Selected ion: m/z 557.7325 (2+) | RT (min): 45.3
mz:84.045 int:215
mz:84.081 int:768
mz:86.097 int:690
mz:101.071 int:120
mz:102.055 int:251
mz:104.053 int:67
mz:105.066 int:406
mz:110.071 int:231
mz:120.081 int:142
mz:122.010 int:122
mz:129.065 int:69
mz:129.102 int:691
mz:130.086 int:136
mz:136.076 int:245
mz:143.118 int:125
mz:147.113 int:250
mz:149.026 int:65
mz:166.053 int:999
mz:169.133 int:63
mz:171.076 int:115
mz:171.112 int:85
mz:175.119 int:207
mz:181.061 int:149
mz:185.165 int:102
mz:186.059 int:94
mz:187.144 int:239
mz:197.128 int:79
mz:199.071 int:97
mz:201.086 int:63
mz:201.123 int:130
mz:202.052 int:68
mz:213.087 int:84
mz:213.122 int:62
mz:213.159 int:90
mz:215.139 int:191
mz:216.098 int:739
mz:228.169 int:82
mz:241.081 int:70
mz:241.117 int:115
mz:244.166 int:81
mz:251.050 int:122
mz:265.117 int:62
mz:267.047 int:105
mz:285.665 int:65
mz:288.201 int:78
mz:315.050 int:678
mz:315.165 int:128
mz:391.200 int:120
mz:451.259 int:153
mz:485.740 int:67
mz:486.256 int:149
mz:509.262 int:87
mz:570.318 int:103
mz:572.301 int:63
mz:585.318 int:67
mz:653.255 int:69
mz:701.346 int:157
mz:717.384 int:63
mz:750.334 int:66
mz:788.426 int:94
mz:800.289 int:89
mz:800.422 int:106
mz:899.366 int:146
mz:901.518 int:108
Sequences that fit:
  SQVKEEVC[Methylthio]M[Oxidation] - 99%
Mods: methylthio (MMTS) blocking on C8 and oxidation on M9; Mass error: -0.0 ppm; Share of listed intensity explained: 41%; Precursor neutral mass: 1113.450 Da; Peptide ends: one end was not made by the enzyme; Residues the ladder does not order: S1-Q2, K4-E5
Fragment matches: 84.045 [immonium E-H2O] | 84.081 [immonium K-NH3] | 101.071 [immonium Q] | 102.055 [immonium E] | 104.053 [immonium M] | 166.053 [y1] | 199.071 [b2-NH3] | 216.098 [b2] | 251.050 [y2-CH4SO] | 315.050 [y2] | 315.165 [b3] | 486.256 [internal VKEE] | 572.301 [b5] | 701.346 [b6] | 899.366 [y7]

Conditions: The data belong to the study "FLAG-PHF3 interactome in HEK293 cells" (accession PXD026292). Sampled organism(s): Homo sapiens. Recorded for this sample: strain: HEK293T; material: cells (anti-FLAG immunoprecipitate); time: 48 h after transfection. Proteins were proteolysed with trypsin. Instrument = Q Exactive; fragmentation = HCD.